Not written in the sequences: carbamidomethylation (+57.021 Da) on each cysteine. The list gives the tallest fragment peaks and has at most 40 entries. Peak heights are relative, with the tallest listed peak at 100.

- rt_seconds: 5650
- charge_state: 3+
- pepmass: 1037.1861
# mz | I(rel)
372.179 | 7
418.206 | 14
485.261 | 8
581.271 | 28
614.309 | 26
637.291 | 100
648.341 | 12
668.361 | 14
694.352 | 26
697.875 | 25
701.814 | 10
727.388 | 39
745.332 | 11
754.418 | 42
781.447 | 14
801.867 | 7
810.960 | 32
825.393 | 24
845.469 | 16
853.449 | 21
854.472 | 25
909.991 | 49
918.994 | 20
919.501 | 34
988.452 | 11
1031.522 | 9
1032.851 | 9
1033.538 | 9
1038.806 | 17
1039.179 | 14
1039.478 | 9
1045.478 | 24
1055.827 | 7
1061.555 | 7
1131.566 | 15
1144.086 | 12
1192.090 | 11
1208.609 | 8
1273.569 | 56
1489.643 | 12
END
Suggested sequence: IEEIELPEKVDVIISEPMGYMLYNER
Probability: 99%
Mods: none; Theoretical neutral mass: 3108.5399 Da; Precursor mass error: -1.1 ppm; Intensity explained: 84%; Backbone bonds with an ion: 16 of 25; Neutral mass: 3108.536 Da; Residues whose order the peaks leave open: I1-E3, P7-D11, P17-M18, N24-R26
Assignments:
y10(2+): 637.291
y10: 1273.569
b16-H2O(2+): 909.991
b13(2+): 754.418
b6: 727.388
b16(2+) isotope: 919.501
b14(2+): 810.960
y4: 581.271
y5: 694.352
b5: 614.309
b12(2+): 697.875
b15(2+): 854.472
y8: 1045.478
y6: 825.393
b16(2+): 918.994
b15-H2O(2+): 845.469
y3: 418.206
internal-PEKVDV: 668.361
y12: 1489.643
b11(2+): 648.341
y20(2+): 1192.090
y7: 988.452
y12(2+): 745.332
y11(2+): 701.814
parent-NH3(3+): 1031.522
b21(2+): 1208.609
b4: 485.261
b19(2+): 1061.555
b3: 372.179
y13(2+): 801.867

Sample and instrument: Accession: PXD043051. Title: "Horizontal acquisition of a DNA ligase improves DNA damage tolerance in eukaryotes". Sample source (organism): Adineta vaga. Recorded for this sample: material: whole animal soluble protein extract. Proteins were subjected to digestion with trypsin. Mass spectrometer: timsTOF Pro.